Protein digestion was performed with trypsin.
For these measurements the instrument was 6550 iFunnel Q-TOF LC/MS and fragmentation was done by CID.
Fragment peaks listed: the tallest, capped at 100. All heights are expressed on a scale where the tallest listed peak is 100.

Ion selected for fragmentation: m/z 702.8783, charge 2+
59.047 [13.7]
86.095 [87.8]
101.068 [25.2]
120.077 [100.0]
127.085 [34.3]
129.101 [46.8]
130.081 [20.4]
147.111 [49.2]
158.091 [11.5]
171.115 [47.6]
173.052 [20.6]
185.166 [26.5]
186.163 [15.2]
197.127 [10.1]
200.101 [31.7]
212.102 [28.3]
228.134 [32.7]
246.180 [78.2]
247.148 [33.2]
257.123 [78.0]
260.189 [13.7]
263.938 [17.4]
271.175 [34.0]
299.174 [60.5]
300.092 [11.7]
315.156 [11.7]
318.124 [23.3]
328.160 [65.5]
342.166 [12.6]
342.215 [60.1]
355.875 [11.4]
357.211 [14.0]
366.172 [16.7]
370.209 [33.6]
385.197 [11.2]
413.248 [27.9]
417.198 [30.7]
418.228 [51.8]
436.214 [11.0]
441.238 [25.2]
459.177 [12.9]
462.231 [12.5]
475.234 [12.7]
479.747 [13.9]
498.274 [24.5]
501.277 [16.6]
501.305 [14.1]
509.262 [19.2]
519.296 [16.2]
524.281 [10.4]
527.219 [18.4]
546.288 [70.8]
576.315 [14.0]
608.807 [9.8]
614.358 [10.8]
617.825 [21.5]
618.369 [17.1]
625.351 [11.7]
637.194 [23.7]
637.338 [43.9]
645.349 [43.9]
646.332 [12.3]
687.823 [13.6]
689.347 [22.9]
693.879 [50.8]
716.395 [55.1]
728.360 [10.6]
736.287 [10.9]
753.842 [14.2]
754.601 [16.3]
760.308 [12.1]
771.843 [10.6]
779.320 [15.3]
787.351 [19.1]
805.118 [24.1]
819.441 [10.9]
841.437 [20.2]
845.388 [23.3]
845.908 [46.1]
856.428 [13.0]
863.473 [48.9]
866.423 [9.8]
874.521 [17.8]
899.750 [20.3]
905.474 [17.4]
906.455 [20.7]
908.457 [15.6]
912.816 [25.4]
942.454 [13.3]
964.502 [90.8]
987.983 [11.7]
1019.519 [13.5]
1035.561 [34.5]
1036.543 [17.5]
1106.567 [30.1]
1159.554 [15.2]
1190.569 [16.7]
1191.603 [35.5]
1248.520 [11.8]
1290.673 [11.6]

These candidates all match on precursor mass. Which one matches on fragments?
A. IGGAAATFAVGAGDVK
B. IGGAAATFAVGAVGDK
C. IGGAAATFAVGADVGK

Candidate A. Count the b and y ions that match: 18 for A, 16 for B and 16 for C.

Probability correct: 99%
Peak annotations: [(86.095, "immonium L/I"), (129.101, "y1-H2O"), (147.111, "y1"), (171.115, "b2"), (200.101, "GAA internal"), (228.134, "b3"), (246.180, "y2"), (257.123, "GGAA internal"), (271.175, "a4"), (299.174, "b4"), (342.215, "a5"), (370.209, "b5"), (413.248, "a6"), (418.228, "y4"), (441.238, "b6"), (509.262, "y11-H2O++"), (524.281, "b7-H2O"), (546.288, "y6"), (617.825, "y14++"), (637.338, "y15-H2O++"), (645.349, "y7"), (646.332, "y15++"), (693.879, "parent-H2O++"), (716.395, "y8"), (863.473, "y9"), (964.502, "y10"), (1035.561, "y11"), (1106.567, "y12"), (1159.554, "b14")]